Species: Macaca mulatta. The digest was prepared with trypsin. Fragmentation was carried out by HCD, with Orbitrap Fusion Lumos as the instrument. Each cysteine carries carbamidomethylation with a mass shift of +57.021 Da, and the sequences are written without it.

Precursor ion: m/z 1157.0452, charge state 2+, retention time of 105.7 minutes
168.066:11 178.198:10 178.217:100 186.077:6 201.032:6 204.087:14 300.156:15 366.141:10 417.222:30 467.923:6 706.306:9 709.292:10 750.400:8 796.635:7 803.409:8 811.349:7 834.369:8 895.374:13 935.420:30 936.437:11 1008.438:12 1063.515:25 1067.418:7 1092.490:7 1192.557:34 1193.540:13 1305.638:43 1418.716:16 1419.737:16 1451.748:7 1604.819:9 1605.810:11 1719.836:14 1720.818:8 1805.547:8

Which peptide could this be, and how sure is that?
* VAEYMDWILEKTQSSDGNAR - secure, 99%

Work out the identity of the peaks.
y12 = 1305.638, y11 = 1192.557, y9 = 935.420, y4 = 417.222, y10 = 1063.515, y13 = 1418.716, b3 = 300.156, y15 = 1719.836, b7 = 895.374, b8 = 1008.438, y14 M+1 = 1605.810, b6 = 709.292, y14 = 1604.819, y7 = 706.306, y8 = 834.369

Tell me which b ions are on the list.
b3, b6, b7 and b8.

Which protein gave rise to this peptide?
Plasma kallikrein (KLKB1, A0A1D5Q7U7), residues 614 to 633 (not unique: other genes encoding it, 1).

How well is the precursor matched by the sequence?
Error in ppm: +0.7 (calculated m/z 1157.0444).

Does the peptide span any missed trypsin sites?
1, on the C-terminal side of K11.